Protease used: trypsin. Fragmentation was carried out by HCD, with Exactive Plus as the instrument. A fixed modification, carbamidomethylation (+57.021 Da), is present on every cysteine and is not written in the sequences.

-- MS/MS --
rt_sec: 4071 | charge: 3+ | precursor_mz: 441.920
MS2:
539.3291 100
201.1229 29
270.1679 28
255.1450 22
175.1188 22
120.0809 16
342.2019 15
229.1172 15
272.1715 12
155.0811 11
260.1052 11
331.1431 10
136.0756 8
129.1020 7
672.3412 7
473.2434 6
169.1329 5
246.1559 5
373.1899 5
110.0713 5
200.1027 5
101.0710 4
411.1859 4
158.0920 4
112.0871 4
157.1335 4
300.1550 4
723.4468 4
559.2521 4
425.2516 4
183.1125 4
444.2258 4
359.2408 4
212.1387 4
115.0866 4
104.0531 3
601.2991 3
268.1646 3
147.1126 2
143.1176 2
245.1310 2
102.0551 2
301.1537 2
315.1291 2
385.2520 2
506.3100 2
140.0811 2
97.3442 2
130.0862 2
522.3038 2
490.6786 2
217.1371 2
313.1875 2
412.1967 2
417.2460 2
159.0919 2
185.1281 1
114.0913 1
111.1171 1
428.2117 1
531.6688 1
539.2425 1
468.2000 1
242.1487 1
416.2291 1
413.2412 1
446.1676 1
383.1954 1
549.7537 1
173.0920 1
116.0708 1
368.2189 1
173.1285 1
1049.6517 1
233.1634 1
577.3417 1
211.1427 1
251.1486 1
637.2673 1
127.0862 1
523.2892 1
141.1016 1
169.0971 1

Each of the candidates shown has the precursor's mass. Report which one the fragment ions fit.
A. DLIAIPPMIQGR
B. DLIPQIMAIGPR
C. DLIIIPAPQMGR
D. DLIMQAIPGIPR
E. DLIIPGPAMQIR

DLIMQAIPGIPR, listed as D.

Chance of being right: 0.99
Interpreted peaks: 101.0710 -> immonium Q; 104.0531 -> immonium M; 112.0871 -> immonium R-NH3; 127.0862 -> int(PG-CO); 155.0811 -> int(PG); 157.1335 -> int(AI-CO); 158.0920 -> y1-NH3; 175.1188 -> y1; 185.1281 -> int(AI); 200.1027 -> int(QA); 201.1229 -> a2; 211.1427 -> int(IP); 217.1371 -> int(IM-CO); 229.1172 -> b2; 245.1310 -> int(IM); 255.1450 -> y2-NH3; 260.1052 -> int(MQ); 268.1646 -> int(IPG); 270.1679 -> y5++; 272.1715 -> y2; 313.1875 -> int(QAI); 331.1431 -> int(MQA); 342.2019 -> b3; 373.1899 -> int(IMQ); 385.2520 -> y3; 425.2516 -> y4-NH3; 444.2258 -> int(IMQA); 473.2434 -> b4; 522.3038 -> y5-NH3; 539.3291 -> y5; 601.2991 -> b5; 672.3412 -> b6; 723.4468 -> y7